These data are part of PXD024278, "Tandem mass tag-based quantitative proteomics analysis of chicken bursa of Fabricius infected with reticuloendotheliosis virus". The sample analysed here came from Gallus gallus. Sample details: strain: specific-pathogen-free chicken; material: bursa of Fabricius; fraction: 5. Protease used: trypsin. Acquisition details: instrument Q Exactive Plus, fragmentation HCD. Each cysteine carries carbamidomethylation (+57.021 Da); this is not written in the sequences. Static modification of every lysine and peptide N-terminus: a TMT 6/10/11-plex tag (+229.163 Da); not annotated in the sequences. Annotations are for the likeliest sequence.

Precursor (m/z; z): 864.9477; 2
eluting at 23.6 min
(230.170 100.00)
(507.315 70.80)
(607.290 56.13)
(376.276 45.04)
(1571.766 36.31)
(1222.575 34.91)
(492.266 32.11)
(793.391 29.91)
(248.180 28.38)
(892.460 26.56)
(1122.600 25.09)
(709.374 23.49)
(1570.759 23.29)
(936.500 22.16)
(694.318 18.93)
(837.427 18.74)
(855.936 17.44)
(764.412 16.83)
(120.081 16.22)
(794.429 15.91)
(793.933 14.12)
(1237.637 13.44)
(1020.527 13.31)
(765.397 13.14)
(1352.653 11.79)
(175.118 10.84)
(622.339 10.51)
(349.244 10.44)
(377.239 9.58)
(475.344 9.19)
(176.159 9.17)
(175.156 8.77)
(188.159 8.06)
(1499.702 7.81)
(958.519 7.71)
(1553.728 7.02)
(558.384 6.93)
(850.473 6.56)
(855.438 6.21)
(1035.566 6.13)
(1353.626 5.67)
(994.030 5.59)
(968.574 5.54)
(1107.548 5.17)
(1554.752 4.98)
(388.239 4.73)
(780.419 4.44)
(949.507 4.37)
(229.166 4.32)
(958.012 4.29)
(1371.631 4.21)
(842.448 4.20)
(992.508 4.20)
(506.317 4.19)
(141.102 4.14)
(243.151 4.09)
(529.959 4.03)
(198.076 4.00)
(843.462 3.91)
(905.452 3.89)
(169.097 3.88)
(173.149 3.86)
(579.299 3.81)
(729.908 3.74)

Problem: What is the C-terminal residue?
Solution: It is lysine (K).

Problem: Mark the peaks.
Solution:
120.081  imm. F
230.170  intact tag
349.244  a1
376.276  y1
377.239  b1
492.266  b2
507.315  y2
579.299  a3
607.290  b3
622.339  y3
694.318  b4
709.374  y4
765.397  a5
793.391  b5
837.427  y5
855.936  precursor-18^2
892.460  b6
936.500  y6
1020.527  b7
1035.566  y7
1107.548  b8
1122.600  y8
1222.575  b9
1237.637  y9
1352.653  y10
1353.626  b10

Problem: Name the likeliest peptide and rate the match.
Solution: FDDSVVQSDMK
Match probability: 0.99

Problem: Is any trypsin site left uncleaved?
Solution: No site was missed.

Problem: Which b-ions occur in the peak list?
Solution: b1, b2, b3, b4, b5, b6, b7, b8, b9 and b10.